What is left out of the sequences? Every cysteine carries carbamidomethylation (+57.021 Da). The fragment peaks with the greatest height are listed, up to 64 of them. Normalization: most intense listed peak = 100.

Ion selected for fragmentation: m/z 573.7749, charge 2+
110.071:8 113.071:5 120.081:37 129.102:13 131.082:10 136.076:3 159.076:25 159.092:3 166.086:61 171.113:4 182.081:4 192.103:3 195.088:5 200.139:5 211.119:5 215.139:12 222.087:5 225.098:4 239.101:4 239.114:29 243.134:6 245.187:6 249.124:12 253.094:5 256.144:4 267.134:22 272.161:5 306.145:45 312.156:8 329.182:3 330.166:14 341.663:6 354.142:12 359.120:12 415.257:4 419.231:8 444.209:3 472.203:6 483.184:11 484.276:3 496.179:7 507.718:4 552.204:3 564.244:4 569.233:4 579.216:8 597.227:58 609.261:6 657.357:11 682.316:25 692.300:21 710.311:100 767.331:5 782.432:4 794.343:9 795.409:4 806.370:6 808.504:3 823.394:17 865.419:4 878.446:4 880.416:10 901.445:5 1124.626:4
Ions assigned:
* 166.086 = y(1)+ +F
* 267.134 = y(2)+ +T
* 239.114 = b(2)+ +TH
* 354.142 = b(3)+ +D
* 483.184 = b(4)+ +E
* 597.227 = b(5)+ +N
* 710.311 = b(6)+ +L
* 823.394 = b(7)+ +I
* 880.416 = b(8)+ +G
* 249.124 = y(2)-H2O+
* 306.145 = y(3)-H2O+
* 419.231 = y(4)-H2O+
* 579.216 = b(5)-H2O+
* 692.300 = b(6)-H2O+
* 806.370 = b(7)-NH3+
* 211.119 = a(2)+
* 569.233 = a(5)+
* 682.316 = a(6)+
* 131.082 = int. GT-CO
* 159.076 = int. GT
* 171.113 = int. IG
* 225.098 = int. HD-CO
* 253.094 = int. HD
* 272.161 = int. IGT
* 359.120 = int. DEN
* 472.203 = int. DENL
* 496.179 = int. HDEN
* 110.071 = imm. H
* 120.081 = imm. F
Proposed peptide: THDENLIGTF
Confidence in the match: very high
Competing matches: none
PTMs: none
Elemental formula: C50H75N13O18
Monoisotopic mass: 1145.5353 Da
Error: -0.0 ppm
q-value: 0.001
Neutral mass: 1145.535 Da
Stretches of unproven order: T1-H2

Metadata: Sampled organism(s): Caenorhabditis elegans. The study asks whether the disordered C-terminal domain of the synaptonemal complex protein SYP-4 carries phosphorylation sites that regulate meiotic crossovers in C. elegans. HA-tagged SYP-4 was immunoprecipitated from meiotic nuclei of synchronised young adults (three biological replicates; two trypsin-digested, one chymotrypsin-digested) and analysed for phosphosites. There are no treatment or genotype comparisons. Conditions of this sample: strain: syp-4::ha(ie29); gfp::cosa-1(meIs8); genotype: HA-tagged SYP-4, GFP-tagged COSA-1; material: meiotic nuclei from germline; time: young adult (48 hours after L1); medium: peptone-enriched nematode growth medium with E. coli OP50; treatment: bait: anti-HA antibody (SYP-4::HA); extract: anti-HA immunoprecipitation, in-gel digestion. Protease: chymotrypsin.